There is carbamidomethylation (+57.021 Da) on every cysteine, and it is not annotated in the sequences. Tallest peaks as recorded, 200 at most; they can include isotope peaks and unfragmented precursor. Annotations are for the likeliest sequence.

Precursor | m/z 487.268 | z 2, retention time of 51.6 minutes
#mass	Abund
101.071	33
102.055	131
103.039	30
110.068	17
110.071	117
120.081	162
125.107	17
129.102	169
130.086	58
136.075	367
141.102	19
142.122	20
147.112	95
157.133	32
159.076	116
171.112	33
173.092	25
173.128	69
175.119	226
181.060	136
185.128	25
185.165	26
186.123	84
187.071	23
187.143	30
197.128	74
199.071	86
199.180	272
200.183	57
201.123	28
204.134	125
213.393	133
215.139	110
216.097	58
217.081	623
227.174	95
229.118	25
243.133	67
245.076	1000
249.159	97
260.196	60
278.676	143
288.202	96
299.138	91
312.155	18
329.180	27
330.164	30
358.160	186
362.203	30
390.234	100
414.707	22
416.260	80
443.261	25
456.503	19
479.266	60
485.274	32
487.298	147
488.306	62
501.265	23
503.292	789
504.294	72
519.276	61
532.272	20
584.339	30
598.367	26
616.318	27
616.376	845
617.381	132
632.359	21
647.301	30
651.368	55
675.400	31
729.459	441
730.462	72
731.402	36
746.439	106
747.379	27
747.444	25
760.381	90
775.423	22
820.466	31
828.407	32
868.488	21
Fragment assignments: 101.071 -> immonium Q; 102.055 -> immonium E; 173.128 -> int. LS-CO; 175.119 -> y(1)+; 199.180 -> int. LL-CO; 200.183 -> int. LL-CO 13C; 201.123 -> int. LS; 215.139 -> int. EL-CO; 216.097 -> int. SQ; 217.081 -> a(2)+; 227.174 -> int. LL; 243.133 -> int. EL; 245.076 -> b(2)+; 288.202 -> y(2)+; 329.180 -> int. LSQ; 330.164 -> a(3)+; 358.160 -> b(3)+; 416.260 -> y(3)+; 503.292 -> y(4)+; 504.294 -> y(4)+ 13C; 598.367 -> y(5)-H2O+; 616.376 -> y(5)+; 617.381 -> y(5)+ 13C; 729.459 -> y(6)+; 730.462 -> y(6)+ 13C
Best candidate: DELLSQIR, 0.99
PTMs: none
Elemental formula: C41H72N12O15
Monoisotopic mass: 972.5240 Da
Matched intensity: 60%
Species: Mus musculus
Measured neutral mass: 972.521 Da
Order taken from the database: D1-E2

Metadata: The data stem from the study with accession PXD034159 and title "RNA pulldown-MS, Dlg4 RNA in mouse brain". Species of origin: Mus musculus. Sample details: material: brain lysate; extract: RNA pulldown eluate (biotin elution). The digestion used trypsin. Spectra were acquired on Q Exactive HF.